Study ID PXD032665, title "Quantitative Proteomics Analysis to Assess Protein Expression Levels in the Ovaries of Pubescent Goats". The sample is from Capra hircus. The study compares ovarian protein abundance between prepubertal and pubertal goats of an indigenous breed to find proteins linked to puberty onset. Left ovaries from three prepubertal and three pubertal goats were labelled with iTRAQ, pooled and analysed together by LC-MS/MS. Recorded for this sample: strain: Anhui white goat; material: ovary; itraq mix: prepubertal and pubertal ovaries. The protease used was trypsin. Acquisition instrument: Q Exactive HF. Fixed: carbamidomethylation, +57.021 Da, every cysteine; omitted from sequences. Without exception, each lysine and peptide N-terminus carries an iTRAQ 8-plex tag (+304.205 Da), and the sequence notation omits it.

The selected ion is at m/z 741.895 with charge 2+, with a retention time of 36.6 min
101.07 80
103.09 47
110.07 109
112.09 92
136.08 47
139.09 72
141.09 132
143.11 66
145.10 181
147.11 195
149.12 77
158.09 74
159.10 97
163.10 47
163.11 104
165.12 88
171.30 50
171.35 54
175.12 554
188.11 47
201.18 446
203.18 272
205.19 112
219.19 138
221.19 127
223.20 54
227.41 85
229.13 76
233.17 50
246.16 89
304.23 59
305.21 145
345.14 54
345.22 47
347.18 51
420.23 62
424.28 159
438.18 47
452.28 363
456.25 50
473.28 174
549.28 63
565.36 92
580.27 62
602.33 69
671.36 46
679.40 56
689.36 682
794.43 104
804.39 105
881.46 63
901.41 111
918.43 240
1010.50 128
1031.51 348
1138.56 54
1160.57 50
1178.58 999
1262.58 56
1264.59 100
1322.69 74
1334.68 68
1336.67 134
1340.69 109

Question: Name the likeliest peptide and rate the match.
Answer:
1. FLNDSEQVAR (prob. 99%)

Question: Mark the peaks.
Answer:
175.12	y1
246.16	y2
345.22	y3
473.28	y4
602.33	y5
689.36	y6
804.39	y7
918.43	y8
1031.51	y9
452.28	b1
565.36	b2
679.40	b3
794.43	b4
881.46	b5
1010.50	b6
1138.56	b7
158.09	y1-NH3
229.13	y2-NH3
456.25	y4-NH3
901.41	y8-NH3
424.28	a1
345.14	SEQ internal
101.07	imm Q
112.09	imm R-NH3
305.21	cleaved tag

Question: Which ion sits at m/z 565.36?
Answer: The signal at m/z 565.36 corresponds to b2, namely the first 2 residues (FL), charge 1+.

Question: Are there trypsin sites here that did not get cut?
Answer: It has none.

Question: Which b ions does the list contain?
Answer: b1, b2, b3, b4, b5, b6 and b7.

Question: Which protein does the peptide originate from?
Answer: Transmembrane and ubiquitin-like domain-containing protein 1 (A0A8C2P124), residues 230 to 239; the same sequence is also encoded elsewhere (other genes: 4).